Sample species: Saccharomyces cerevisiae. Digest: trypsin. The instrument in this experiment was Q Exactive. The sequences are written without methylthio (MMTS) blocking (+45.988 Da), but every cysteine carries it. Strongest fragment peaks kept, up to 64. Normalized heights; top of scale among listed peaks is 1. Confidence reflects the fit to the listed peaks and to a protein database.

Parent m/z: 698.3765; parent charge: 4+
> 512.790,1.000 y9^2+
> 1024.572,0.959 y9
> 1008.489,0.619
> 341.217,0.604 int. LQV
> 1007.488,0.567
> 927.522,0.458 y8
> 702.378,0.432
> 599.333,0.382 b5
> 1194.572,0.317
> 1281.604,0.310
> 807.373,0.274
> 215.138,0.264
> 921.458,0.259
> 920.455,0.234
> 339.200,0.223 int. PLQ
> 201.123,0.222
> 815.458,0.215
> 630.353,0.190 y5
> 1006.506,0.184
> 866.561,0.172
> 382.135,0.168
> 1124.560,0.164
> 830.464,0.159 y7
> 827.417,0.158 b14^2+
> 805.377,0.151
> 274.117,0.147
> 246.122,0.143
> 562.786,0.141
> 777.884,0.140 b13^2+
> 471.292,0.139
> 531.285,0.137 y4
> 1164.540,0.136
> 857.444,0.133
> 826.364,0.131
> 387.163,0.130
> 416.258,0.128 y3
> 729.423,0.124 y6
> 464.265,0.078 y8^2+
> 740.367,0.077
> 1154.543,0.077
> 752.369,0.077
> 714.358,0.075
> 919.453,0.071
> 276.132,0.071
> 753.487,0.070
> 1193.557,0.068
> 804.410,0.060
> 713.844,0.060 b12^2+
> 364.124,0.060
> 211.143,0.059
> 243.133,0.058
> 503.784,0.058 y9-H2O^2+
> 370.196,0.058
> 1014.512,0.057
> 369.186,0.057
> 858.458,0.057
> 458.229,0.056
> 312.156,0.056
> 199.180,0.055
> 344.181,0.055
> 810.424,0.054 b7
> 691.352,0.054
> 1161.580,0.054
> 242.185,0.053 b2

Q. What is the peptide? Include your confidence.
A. KLELDPNCKEPLQVLPPTVVDQIR (firm)

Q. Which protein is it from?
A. General transcription and DNA repair factor IIH subunit TFB2 (TFB2, Q02939), residues 419 to 442.

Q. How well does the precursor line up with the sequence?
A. Referenced to the computed m/z of 698.3778, the error is -1.8 ppm.

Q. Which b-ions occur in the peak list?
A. b2, b5, b7, b12, b13 and b14.

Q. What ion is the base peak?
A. For m/z 512.790, the assignment is y9^2+: the last 9 residues (PPTVVDQIR), charge 2+.